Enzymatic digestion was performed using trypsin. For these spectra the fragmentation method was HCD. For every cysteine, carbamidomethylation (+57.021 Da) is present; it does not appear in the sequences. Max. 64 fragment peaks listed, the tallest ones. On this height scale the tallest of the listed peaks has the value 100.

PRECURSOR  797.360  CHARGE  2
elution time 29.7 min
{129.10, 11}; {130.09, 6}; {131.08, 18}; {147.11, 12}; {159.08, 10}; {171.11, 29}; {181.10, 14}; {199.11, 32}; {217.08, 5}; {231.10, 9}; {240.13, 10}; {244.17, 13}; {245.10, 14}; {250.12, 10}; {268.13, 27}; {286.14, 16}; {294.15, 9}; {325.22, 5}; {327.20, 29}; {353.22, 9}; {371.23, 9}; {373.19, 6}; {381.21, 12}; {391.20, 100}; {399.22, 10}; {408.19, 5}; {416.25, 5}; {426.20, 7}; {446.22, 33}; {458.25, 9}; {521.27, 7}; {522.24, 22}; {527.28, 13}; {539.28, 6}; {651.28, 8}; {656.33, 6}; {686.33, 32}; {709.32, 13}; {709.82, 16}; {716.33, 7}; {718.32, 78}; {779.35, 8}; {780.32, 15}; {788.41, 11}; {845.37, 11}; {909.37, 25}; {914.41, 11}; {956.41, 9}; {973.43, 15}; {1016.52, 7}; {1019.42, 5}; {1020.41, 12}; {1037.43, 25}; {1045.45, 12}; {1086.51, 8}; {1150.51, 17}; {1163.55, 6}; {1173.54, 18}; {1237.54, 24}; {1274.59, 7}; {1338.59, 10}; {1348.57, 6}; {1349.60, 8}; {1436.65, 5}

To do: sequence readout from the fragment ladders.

With m/z 797.360 and charge 2+, the precursor has a neutral mass of 1592.705 Da.

y series | from C-terminus | start H2O + H+ (19.018):
y1 147.11: +128.09 = K
y2 294.15: +147.04 = M(+15.99)
y3 391.20: +97.05 = P
y4 522.24: +131.04 = M
y5 651.28: +129.04 = E
y6 780.32: +129.04 = E
y7 909.37: +129.05 = E
y8 1037.43: +128.06 = Q
y9 1150.51: +113.08 = L/I
y10 1237.54: +87.03 = S
y11 1338.59: +101.05 = T
Step from the final y ion to the whole peptide (MH+): 255.12 = a gap, not read here

Partial sequence: <gap 255.12>TSLQEEEMPM[Oxidation]K. Mass does not tell L from I, so L stands for either.

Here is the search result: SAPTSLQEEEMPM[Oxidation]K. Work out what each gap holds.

SAP accounts for the 255.12 gap (calc. 255.122).
Total: 1592.706 Da calculated, 1592.705 Da from the precursor.

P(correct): 0.99
Marked peaks: y_1 147.11 | y_2 294.15 | y_3 391.20 | y_4 522.24 | y_5 651.28 | y_6 780.32 | y_7 909.37 | y_8 1037.43 | y_9 1150.51 | y_10 1237.54 | y_11 1338.59 | y_12++ 718.32 | b_2 159.08 | y_1-H2O 129.10 | y_1-NH3 130.09 | y_3-CH4SO 327.20 | y_3-H2O 373.19 | y_4-CH4SO 458.25 | y_6-CH4SO 716.33 | y_7-CH4SO 845.37 | y_8-CH4SO 973.43 | y_8-H2O 1019.42 | y_8-NH3 1020.41 | y_9-CH4SO 1086.51 | y_10-CH4SO 1173.54 | y_11-CH4SO 1274.59 | y_12-CH4SO++ 686.33 | y_12-H2O++ 709.32 | y_12-NH3++ 709.82 | b_5-H2O 426.20 | b_6-H2O 539.28 | a_2 131.08 | PT-CO internal 171.11 | PT-H2O internal 181.10 | PT internal 199.11 | PM[Oxidation] internal 245.10 | PTS-H2O internal 268.13 | PTS internal 286.14 | PTSL internal 399.22 | PTSLQ internal 527.28 | PTSLQE internal 656.33